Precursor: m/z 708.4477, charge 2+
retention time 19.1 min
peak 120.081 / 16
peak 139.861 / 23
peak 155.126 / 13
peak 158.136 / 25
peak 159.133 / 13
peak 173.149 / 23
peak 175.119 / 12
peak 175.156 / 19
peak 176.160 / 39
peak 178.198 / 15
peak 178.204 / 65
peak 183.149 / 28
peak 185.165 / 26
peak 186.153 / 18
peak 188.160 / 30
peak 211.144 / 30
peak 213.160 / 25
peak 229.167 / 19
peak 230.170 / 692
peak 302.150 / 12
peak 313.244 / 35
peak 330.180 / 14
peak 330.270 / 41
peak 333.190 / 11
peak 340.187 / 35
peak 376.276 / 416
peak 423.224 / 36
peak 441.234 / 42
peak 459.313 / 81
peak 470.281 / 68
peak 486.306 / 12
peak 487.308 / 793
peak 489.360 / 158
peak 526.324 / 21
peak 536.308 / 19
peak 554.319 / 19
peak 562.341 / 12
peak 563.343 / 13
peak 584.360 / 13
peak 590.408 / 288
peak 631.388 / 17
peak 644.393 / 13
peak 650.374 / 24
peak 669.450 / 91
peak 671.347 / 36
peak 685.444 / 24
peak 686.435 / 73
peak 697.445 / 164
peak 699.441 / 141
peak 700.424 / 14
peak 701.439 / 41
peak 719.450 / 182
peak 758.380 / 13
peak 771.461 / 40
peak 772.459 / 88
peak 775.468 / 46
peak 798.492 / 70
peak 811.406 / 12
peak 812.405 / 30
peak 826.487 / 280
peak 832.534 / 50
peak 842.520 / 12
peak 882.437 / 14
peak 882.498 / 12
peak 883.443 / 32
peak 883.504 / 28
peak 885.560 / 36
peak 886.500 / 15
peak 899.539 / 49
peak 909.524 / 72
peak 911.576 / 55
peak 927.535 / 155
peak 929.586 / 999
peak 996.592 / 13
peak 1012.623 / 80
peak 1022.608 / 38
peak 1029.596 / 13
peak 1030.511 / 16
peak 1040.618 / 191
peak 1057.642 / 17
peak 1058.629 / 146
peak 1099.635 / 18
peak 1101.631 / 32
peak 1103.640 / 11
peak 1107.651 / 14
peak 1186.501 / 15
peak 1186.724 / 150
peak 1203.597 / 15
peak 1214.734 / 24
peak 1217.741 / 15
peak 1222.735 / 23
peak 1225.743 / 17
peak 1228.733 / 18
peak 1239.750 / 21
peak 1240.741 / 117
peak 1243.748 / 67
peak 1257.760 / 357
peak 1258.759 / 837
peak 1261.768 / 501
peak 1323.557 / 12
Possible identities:
  K(+229.16)EPLETLK(+229.16) (confidence 0.75)
  (+229.16)-KEPLETLK(+229.16) (confidence 0.20)
Positional isomers that this scan does not fully resolve.
Explained peaks (first sequence): 376.28 is y1; 489.36 is y2; 590.41 is y3; 719.45 is y4; 832.53 is y5; 929.59 is y6; 1058.63 is y7; 487.31 is b2; 584.36 is b3; 697.45 is b4; 826.49 is b5; 927.54 is b6; 1040.62 is b7; 701.44 is y4-H2O; 911.58 is y6-H2O; 470.28 is b2-NH3; 909.52 is b6-H2O; 1022.61 is b7-H2O; 330.27 is a1; 459.31 is a2; 669.45 is a4; 798.49 is a5; 899.54 is a6; 1012.62 is a7; 699.44 is p-H2O^2+; 183.15 is int(PL-CO); 211.14 is int(PL); 340.19 is int(EPL); 441.23 is int(PLET); 554.32 is int(PLETL); 230.17 is tag ion

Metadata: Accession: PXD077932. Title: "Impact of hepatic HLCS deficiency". Source organism: Mus musculus. Enzymatic digestion was performed using trypsin. Mass spectrometer Orbitrap Fusion Lumos, fragmentation HCD.